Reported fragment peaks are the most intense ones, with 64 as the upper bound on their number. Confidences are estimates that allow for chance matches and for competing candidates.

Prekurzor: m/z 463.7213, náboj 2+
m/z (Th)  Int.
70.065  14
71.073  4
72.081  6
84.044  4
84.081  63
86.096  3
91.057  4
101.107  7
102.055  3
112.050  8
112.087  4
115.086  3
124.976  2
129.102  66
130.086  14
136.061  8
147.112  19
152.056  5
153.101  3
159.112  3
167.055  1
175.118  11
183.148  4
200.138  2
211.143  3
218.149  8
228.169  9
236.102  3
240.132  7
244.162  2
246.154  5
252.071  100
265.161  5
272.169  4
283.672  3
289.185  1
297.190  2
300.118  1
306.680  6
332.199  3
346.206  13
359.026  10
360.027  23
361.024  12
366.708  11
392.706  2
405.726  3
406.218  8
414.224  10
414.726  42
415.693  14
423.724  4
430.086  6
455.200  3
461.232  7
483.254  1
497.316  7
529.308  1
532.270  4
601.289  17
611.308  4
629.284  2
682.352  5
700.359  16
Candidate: KVS(ph)ADGAAK
Posterior probability: 99%
Other contenders: -
PTMs: phosphorylation on S3
Molecular formula: C35H64N11O16P
Monoisotopic mass: 925.4270 Da
Share of listed intensity explained: 48%
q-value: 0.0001
Protein's organism: Rattus norvegicus
Order not shown by the fragments: K1-V2
Ion assignments: 72.081 is immonium V, 84.081 is immonium K-NH3, 101.107 is a1+, 129.102 is y1-H2O+, 130.086 is y1-NH3+, 147.112 is y1+, 200.138 is y2-H2O+, 211.143 is b2-NH3+, 218.149 is y2+, 228.169 is b2+, 289.185 is y3+, 297.190 is b3-H3PO4+, 346.206 is y4+, 414.726 is prec-H3PO4++, 455.200 is prec-NH3++, 461.232 is y5+, 483.254 is b5-H3PO4+, 532.270 is y6+, 601.289 is y7-H3PO4+, 611.308 is b7-H3PO4+, 682.352 is b8-H3PO4+, 700.359 is y8-H3PO4+

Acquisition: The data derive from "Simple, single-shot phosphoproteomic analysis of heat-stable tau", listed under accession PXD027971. Species listed for the study: Macaca mulatta and Rattus norvegicus. Proteolysis: trypsin. Instrument used: Q Exactive.